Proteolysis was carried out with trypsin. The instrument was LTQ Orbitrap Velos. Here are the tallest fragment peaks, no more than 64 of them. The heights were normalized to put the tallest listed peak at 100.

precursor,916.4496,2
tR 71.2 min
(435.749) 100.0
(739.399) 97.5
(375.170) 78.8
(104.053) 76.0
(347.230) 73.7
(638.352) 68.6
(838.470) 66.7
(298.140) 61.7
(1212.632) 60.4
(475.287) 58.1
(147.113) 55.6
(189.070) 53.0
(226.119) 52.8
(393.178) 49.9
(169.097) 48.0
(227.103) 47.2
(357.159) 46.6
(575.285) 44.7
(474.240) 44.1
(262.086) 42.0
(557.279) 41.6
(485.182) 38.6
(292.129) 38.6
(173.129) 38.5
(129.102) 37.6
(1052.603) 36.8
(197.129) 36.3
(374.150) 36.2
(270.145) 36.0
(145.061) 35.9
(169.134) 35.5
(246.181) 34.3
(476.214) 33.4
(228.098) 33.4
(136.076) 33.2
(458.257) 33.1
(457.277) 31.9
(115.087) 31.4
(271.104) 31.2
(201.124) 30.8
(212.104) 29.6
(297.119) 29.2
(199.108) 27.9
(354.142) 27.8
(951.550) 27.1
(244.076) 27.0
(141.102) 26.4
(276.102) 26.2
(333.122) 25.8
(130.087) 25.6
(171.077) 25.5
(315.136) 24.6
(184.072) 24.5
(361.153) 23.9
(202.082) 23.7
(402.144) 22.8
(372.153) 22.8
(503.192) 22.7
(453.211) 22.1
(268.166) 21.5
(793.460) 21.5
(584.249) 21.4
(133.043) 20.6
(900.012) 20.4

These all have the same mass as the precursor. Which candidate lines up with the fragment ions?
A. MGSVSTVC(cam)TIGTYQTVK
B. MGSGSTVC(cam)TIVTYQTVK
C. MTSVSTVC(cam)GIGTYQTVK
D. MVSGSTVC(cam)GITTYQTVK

B, sequence MGSGSTVC(cam)TIVTYQTVK.

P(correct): 99%
Matched peaks: M immonium at 104.053 | y1-H2O at 129.102 | y1-NH3 at 130.087 | C(cam) immonium at 133.043 | Y immonium at 136.076 | y1 at 147.113 | int. GSG-H2O at 184.072 | b2 at 189.070 | int. GSG at 202.082 | y2 at 246.181 | b3 at 276.102 | b4 at 333.122 | y3 at 347.230 | int. C(cam)TI-H2O at 357.159 | int. TVC(cam) at 361.153 | int. C(cam)TI at 375.170 | int. TYQ at 393.178 | b5-H2O at 402.144 | y4-H2O at 457.277 | y4-NH3 at 458.257 | int. VC(cam)TI at 474.240 | y4 at 475.287 | b6-H2O at 503.192 | y5 at 638.352 | y6 at 739.399 | y7 at 838.470 | y8 at 951.550 | y9 at 1052.603 | y10 at 1212.632